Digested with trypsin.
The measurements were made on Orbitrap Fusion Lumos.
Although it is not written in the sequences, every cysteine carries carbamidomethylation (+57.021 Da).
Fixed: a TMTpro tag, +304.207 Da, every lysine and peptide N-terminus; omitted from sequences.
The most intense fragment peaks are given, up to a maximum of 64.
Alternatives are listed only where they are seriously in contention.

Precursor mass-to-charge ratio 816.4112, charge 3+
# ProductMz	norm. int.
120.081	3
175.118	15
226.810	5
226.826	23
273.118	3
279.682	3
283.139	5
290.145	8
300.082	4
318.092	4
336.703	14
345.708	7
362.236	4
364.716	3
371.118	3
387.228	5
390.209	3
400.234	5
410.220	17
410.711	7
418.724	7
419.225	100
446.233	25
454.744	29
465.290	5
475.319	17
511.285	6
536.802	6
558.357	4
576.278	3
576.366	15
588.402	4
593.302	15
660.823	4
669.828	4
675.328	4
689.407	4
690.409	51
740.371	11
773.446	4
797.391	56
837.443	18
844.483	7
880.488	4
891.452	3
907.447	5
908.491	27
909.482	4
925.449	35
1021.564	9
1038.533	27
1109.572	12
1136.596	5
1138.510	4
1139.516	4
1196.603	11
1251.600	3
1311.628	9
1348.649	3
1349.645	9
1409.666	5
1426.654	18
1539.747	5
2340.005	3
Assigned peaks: 120.081 = imm F, 175.118 = y1, 273.118 = y2-NH3, 290.145 = y2, 300.082 = internal DDS-H2O, 318.092 = internal DDS, 362.236 = b1, 446.233 = y4, 475.319 = b2, 558.357 = b3-H2O, 576.278 = y5-NH3, 576.366 = b3, 593.302 = y5, 690.409 = b4, 740.371 = y6, 773.446 = b5-CH4SO, 797.391 = y7, 837.443 = b5, 844.483 = b6-CH4SO, 891.452 = b6-NH3, 907.447 = y8-H2O, 925.449 = y8, 1021.564 = b7, 1038.533 = y9, 1109.572 = y10, 1136.596 = b8, 1196.603 = y11, 1311.628 = y12, 1426.654 = y13, 1539.747 = y14
Likeliest peptide: GLTNM[Oxidation]ALDDSALQGFFGVDR, 0.99
Modifications: oxidation on M5
Formula: C100[13C]7H168N26[15N]2O35S
Calculated monoisotopic mass: 2446.2123 Da
Precursor mass error: -0.2 ppm
Backbone bonds with an ion: 18 of 19
Order not shown by the fragments: G17-V18